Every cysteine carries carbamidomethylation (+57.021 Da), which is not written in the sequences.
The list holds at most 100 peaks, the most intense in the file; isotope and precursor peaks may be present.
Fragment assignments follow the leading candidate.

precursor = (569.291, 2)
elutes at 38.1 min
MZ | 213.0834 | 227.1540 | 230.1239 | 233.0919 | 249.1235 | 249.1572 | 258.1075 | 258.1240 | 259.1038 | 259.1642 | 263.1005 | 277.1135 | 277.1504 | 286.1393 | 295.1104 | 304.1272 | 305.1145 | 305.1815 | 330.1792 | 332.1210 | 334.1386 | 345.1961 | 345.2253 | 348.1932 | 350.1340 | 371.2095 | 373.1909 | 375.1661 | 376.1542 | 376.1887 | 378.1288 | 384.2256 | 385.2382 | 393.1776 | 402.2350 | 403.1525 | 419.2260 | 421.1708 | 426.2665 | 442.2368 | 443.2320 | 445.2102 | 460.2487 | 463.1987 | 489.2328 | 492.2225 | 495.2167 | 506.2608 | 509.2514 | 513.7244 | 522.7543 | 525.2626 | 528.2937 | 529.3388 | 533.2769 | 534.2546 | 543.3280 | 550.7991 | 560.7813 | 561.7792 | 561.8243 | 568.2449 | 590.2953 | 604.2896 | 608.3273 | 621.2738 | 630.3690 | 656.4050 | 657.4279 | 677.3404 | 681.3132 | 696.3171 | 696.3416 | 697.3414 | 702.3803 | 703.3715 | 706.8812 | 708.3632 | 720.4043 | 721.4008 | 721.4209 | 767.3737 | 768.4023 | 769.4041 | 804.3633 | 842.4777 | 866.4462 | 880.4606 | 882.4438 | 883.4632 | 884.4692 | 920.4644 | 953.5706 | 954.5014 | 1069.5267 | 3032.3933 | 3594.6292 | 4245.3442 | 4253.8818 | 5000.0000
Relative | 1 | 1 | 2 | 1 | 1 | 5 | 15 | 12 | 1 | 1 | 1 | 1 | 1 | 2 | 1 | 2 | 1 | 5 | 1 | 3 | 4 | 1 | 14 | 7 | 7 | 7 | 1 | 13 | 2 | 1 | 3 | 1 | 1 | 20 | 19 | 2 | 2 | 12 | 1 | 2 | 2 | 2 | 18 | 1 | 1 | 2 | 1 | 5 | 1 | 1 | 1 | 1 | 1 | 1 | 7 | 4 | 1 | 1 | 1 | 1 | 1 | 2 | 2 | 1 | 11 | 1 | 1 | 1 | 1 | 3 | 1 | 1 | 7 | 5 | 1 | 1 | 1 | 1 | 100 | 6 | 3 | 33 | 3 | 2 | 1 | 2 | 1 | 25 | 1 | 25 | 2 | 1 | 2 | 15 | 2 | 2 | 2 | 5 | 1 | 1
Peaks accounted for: 258.12 is b2; 305.18 is y3; 348.19 is int(IAY); 371.21 is b3; 384.23 is y4-H2O; 402.24 is y4; 463.20 is int(AYMP); 525.26 is y9-NH3^2; 533.28 is y5; 560.78 is precursor-NH3^2; 696.34 is y6; 697.34 is y6 13C; 767.37 is y7; 880.46 is y8
Peptide call: AWIAYMPTGK (secure, 99%)
PTMs: none
Elemental formula: C54H80N12O13S
Bond coverage: 6 of 9
Source protein: GTP cyclohydrolase 1 (folE, Q9AAY3)
Protein positions: 114-123
Observed mass: 1136.567 Da

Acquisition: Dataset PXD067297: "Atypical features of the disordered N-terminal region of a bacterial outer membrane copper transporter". Species sampled: Caulobacter vibrioides NA1000. Proteins were digested with trypsin. The instrument was timsTOF Pro.